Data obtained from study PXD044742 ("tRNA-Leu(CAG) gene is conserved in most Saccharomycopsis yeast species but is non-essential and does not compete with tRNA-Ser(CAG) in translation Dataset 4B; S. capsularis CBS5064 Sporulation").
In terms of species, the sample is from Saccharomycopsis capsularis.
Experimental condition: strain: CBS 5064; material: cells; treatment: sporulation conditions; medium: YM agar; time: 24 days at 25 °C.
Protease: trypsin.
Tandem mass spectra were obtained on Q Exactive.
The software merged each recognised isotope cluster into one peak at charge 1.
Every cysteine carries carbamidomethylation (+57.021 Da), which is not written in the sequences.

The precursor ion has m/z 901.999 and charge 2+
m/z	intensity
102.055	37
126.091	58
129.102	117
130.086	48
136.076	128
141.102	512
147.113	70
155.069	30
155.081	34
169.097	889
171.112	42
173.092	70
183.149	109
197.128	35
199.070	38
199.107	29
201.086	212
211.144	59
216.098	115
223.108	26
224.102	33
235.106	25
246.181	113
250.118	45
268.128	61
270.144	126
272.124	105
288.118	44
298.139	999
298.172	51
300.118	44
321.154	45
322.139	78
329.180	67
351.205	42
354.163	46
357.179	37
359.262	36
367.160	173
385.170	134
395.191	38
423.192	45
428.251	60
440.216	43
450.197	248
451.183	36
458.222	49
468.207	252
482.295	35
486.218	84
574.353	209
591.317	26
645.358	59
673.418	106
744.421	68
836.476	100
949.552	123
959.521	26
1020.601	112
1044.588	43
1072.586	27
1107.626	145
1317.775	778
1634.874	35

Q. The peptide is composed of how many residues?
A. Peptide length = 17 residues.

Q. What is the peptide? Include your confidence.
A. PAESTPLSALYVSQLVK (99%)

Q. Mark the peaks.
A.
| m/z | ion |
|---|---|
| 102.055 | Imm-E |
| 129.102 | y1-H2O |
| 130.086 | y1-NH3 |
| 136.076 | Imm-Y |
| 141.102 | a2 |
| 147.113 | y1 |
| 169.097 | b2 |
| 171.112 | internal TP-CO |
| 173.092 | internal AE-CO |
| 183.149 | internal PL-CO |
| 199.107 | internal TP |
| 201.086 | internal AE |
| 211.144 | internal PL |
| 216.098 | internal SQ |
| 246.181 | y2 |
| 270.144 | a3 |
| 288.118 | internal AES |
| 298.139 | b3 |
| 329.180 | internal SQL |
| 359.262 | y3 |
| 367.160 | b4-H2O |
| 385.170 | b4 |
| 428.251 | internal VSQL |
| 458.222 | a5 |
| 468.207 | b5-H2O |
| 482.295 | internal PLSAL |
| 486.218 | b5 |
| 574.353 | y5 |
| 645.358 | internal PLSALY |
| 673.418 | y6 |
| 744.421 | y14-H2O++ |
| 836.476 | y7 |
| 949.552 | y8 |
| 1020.601 | y9 |
| 1107.626 | y10 |
| 1317.775 | y12 |
| 1634.874 | y15 |

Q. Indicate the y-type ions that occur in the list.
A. y1, y2, y3, y5, y6, y7, y8, y9, y10, y12 and y15.

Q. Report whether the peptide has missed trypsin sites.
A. It has none.